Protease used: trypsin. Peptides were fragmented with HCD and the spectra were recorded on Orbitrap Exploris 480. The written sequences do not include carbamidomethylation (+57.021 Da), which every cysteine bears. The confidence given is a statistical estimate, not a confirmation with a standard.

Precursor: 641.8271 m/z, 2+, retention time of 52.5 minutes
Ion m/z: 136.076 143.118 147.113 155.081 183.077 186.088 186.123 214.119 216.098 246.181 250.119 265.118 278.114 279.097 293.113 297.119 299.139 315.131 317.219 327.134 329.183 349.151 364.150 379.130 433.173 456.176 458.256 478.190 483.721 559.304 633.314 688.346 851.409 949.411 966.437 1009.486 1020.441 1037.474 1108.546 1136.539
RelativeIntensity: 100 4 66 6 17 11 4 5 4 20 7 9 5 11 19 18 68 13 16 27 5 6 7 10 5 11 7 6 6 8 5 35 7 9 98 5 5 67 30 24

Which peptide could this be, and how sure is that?
RMGLTEYDAVK, confident

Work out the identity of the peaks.
147.11: y1+
246.18: y2+
317.22: y3+
458.26: b4+
559.30: b5+
688.35: b6+
851.41: b7+
966.44: b8+
483.72: b8++
1037.47: b9+
1136.54: b10+
1108.55: y10-H2O+
949.41: b8-NH3+
1020.44: b9-NH3+
633.31: precursor-NH3++
265.12: internal EY-CO
279.10: internal YD
293.11: internal EY
136.08: immonium Y

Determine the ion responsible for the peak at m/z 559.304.
Ion: b5+. m/z: 559.304. Corresponds to the first 5 residues (RMGLT), charge 1+.

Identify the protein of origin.
arginine kinase (AK, K4PWX1), residues 359 to 369; number of other genes with the same peptide: 1.